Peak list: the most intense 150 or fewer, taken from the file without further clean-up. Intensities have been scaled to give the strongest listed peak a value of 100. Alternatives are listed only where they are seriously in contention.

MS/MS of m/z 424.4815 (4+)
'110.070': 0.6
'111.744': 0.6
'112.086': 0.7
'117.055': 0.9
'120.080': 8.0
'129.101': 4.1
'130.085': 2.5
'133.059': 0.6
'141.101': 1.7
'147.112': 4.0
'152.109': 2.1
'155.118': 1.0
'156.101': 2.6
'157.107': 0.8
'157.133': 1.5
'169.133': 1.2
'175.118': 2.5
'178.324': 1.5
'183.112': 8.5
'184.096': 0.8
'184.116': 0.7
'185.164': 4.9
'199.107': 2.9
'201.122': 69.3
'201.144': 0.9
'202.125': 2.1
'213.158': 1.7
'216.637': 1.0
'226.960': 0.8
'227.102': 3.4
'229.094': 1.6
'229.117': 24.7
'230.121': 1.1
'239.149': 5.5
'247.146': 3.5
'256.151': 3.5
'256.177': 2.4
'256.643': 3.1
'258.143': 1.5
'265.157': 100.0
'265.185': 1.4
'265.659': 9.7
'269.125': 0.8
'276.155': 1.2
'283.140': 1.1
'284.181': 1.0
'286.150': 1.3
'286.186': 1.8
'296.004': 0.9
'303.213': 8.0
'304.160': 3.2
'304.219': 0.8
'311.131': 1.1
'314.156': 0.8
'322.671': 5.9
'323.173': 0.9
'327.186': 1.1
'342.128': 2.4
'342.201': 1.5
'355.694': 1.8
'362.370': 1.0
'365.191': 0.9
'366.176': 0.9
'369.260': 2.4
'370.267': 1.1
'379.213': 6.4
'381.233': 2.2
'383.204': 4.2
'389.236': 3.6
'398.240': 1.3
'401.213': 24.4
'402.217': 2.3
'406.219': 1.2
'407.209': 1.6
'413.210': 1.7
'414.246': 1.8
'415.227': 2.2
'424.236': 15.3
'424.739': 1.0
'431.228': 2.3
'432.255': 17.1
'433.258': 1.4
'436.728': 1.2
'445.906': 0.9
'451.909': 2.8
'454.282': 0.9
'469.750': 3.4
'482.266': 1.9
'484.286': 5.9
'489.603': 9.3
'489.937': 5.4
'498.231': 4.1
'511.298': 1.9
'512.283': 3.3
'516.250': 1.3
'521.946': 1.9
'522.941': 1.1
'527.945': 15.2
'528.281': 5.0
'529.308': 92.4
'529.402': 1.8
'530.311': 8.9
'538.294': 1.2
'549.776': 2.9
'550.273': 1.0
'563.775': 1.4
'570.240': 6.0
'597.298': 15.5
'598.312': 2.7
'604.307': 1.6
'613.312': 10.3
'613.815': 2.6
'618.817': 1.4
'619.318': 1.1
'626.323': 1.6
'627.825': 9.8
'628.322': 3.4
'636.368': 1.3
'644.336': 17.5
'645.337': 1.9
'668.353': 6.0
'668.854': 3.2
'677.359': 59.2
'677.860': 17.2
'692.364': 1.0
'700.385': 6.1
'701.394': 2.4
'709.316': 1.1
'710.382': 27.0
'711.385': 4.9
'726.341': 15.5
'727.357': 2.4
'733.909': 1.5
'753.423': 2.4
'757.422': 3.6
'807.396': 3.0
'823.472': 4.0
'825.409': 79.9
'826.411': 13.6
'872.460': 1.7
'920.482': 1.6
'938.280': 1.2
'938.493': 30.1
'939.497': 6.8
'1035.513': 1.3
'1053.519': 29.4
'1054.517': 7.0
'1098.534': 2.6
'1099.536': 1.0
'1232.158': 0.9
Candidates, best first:
#1 IDIVRPEDLDPERK - 0.99
Modifications: none
Monoisotopic mass: 1693.8999 Da
Matched intensity: 64%
Cleavages seen: 12 of 13
Neutral mass: 1693.897 Da
Assignments:
- immonium R-NH3, 112.086
- y(1)-H2O, 129.101
- y(1)-NH3, 130.085
- y(1), 147.112
- y(2)++, 152.109
- IV-CO internal, 185.164
- PE-CO internal, 199.107
- a(2), 201.122
- a(2) isotope, 202.125
- IV internal, 213.158
- PE internal, 227.102
- b(2), 229.117
- b(2) isotope, 230.121
- y(4)-H2O++, 256.151
- VR internal, 256.177
- y(4)-NH3++, 256.643
- y(4)++, 265.157
- y(4)++ isotope, 265.659
- ER internal, 286.150
- y(2)-NH3, 286.186
- y(2), 303.213
- y(2) isotope, 304.219
- y(5)-NH3++, 314.156
- y(5)++, 322.671
- y(5)++ isotope, 323.173
- PED internal, 342.128
- b(3), 342.201
- RPE-H2O internal, 365.191
- IVR internal, 369.260
- IVR internal isotope, 370.267
- y(6)++, 379.213
- RPE internal, 383.204
- y(3)-H2O, 414.246
- y(3)-NH3, 415.227
- y(3), 432.255
- y(3) isotope, 433.258
- y(7)++, 436.728
- y(11)+++, 451.909
- b(8)++, 469.750
- DIVR internal, 484.286
- y(12)+++, 489.603
- y(12)+++ isotope, 489.937
- RPED internal, 498.231
- y(4)-H2O, 511.298
- y(4)-NH3, 512.283
- y(13)+++, 527.945
- y(13)+++ isotope, 528.281
- y(4), 529.308
- y(4) isotope, 530.311
- y(9)++, 549.776
- y(9)++ isotope, 550.273
- PEDLD internal, 570.240
- y(10)-H2O++, 618.817
- y(10)-H2O++ isotope, 619.318
- y(5)-H2O, 626.323
- y(10)++, 627.825
- y(10)++ isotope, 628.322
- y(5), 644.336
- y(5) isotope, 645.337
- y(11)-H2O++, 668.353
- y(11)-H2O++ isotope, 668.854
- y(11)++, 677.359
- y(11)++ isotope, 677.860
- y(12)++, 733.909
- y(6), 757.422
- b(7), 823.472
- b(8)-H2O, 920.482
- b(8), 938.493
- b(8) isotope, 939.497
- y(9), 1098.534
- y(9) isotope, 1099.536

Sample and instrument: The study's record names Yarrowia lipolytica and Rhodotorula toruloides. Conditions of this sample: strain: IFO0880; material: cells; method: label-free data-dependent acquisition, Orbitrap Fusion Lumos. Proteins were cut into peptides with trypsin. How were the ions fragmented? By HCD.